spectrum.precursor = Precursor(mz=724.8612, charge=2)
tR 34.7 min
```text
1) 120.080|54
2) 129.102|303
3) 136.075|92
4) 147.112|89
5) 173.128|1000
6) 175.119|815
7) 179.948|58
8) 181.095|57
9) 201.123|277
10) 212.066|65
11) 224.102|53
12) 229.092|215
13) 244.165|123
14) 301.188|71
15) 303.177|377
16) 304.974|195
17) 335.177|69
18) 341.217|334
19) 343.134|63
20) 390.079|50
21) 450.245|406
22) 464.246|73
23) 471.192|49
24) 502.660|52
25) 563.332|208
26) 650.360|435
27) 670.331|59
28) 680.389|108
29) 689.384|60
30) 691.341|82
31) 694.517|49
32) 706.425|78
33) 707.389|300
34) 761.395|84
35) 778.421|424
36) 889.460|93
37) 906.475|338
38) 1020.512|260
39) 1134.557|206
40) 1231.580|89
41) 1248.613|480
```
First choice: TVNNNQQSLFQR
Posterior probability: 0.99
Modified residues: none | Share of listed intensity explained: 70% | Bonds covered: 10 of 11 | Residues whose order the peaks leave open: T1-V2
Fragment matches:
  173.128 a(2)
  175.119 y(1)
  1248.613 y(10)
  650.360 y(5)
  778.421 y(6)
  450.245 y(3)
  303.177 y(2)
  906.475 y(7)
  201.123 b(2)
  1020.512 y(8)
  229.092 internal NN
  563.332 y(4)
  1134.557 y(9)
  1231.580 y(10)-NH3
  761.395 y(6)-NH3
  343.134 internal NNN
  120.080 immonium F
  471.192 internal NNNQ

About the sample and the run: The sample originates from Mus musculus. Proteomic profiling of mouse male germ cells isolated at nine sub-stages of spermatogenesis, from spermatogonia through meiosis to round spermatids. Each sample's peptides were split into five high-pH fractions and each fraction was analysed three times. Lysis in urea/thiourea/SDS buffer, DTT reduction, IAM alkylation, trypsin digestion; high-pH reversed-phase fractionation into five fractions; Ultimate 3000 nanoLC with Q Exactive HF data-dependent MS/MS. Recorded for this sample: material: male germ cells; fraction: fraction 4. The peptides come from proteins digested with trypsin. Instrument = Q Exactive HF; fragmentation = HCD.